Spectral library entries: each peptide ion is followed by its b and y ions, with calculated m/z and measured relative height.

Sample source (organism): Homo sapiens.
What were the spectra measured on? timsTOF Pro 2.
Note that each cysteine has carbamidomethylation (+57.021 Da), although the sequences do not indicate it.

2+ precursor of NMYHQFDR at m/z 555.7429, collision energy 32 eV
437.214 73 y3
565.273 100 y4
702.332 63 y5
865.395 70 y6
936.367 13 b7
996.436 32 y7

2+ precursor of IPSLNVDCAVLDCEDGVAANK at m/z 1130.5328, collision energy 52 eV
332.193 69 y3
403.230 41 y4
525.303 55 b5
559.320 100 y6
624.372 47 b6
739.398 34 b7
803.389 55 y8
963.420 50 y9
1069.535 31 b10
1078.447 30 y10
1182.619 6 b11
1191.531 29 y11
1297.646 58 b12
1361.637 19 y13
1521.667 22 y14

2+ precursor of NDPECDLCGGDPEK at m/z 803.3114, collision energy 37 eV
230.077 47 b2
327.130 9 b3
373.208 100 y3
602.278 11 y6
616.203 43 b5
731.230 27 b6
762.309 60 y7
844.314 49 b7
875.393 19 y8
990.420 38 y9
1004.345 37 b8
1150.450 27 y10
1233.415 23 b11
1376.546 33 y12

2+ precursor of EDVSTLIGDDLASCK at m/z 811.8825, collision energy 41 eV
245.077 58 b2
344.145 41 b3
394.175 46 y3
465.213 39 y4
578.297 52 y5
645.309 10 b6
693.324 39 y6
808.351 40 y7
865.372 94 y8
978.456 100 y9
1091.540 27 y10
1158.552 34 b11
1192.588 28 y11
1279.620 23 y12
1316.622 9 b13